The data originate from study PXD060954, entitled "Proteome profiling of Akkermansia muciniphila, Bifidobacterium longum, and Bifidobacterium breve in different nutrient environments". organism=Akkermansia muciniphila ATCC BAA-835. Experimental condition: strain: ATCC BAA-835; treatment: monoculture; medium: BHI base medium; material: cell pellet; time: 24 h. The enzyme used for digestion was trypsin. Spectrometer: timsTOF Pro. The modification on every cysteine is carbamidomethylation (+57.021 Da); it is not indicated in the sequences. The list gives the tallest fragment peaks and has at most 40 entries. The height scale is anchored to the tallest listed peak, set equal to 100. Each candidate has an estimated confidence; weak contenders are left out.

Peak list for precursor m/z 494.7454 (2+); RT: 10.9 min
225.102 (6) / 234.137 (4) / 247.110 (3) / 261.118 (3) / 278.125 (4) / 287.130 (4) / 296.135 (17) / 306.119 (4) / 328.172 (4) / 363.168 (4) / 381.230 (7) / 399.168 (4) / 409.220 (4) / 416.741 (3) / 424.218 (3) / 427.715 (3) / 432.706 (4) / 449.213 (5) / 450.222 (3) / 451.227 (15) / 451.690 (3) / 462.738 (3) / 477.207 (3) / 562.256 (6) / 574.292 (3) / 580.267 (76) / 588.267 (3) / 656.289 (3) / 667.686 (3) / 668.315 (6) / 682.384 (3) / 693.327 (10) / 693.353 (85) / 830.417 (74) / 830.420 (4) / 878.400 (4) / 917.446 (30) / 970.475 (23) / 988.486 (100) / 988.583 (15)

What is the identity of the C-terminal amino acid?
It is arginine (R).

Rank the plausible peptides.
* ASHLEFER 99%

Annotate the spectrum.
{"451.227": "y3", "580.267": "y4", "693.353": "y5", "830.417": "y6", "917.446": "y7", "296.135": "b3", "409.220": "b4", "287.130": "y2-NH3", "562.256": "y4-H2O", "450.222": "y7-H2O 2+", "278.125": "b3-H2O", "988.486": "precursor"}

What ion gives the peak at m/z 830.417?
m/z 830.417 corresponds to y6, i.e. the last 6 residues (HLEFER), charge 1+.

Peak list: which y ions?
y3, y4, y5, y6 and y7.

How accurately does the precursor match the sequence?
By calculation the m/z is 494.7460, which means an error of -1.2 ppm.

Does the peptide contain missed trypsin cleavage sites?
No site was missed.